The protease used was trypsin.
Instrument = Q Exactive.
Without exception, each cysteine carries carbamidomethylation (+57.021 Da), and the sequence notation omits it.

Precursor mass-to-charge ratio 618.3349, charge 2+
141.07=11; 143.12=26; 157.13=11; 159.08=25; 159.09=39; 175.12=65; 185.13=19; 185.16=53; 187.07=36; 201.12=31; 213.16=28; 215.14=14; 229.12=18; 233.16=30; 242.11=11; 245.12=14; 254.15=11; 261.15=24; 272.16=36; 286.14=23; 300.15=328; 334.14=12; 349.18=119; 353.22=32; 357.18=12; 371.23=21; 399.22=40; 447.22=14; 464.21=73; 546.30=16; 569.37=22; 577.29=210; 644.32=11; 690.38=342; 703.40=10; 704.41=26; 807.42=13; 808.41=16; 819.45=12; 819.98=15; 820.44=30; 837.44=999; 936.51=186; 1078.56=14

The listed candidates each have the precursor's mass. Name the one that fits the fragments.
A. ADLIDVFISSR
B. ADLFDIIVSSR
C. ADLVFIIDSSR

C. Matched b and y ion counts: 5 for A, 6 for B and 11 for C.

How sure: 99%
Interpreted peaks: 159.08 [a2]; 175.12 [y1]; 185.16 [int(LV-CO)]; 187.07 [b2]; 201.12 [int(DL-CO)]; 213.16 [int(LV)]; 229.12 [int(DL)]; 245.12 [y2-NH3]; 272.16 [a3]; 300.15 [b3]; 349.18 [y3]; 371.23 [a4]; 399.22 [b4]; 464.21 [y4]; 546.30 [b5]; 577.29 [y5]; 690.38 [y6]; 837.44 [y7]; 936.51 [y8]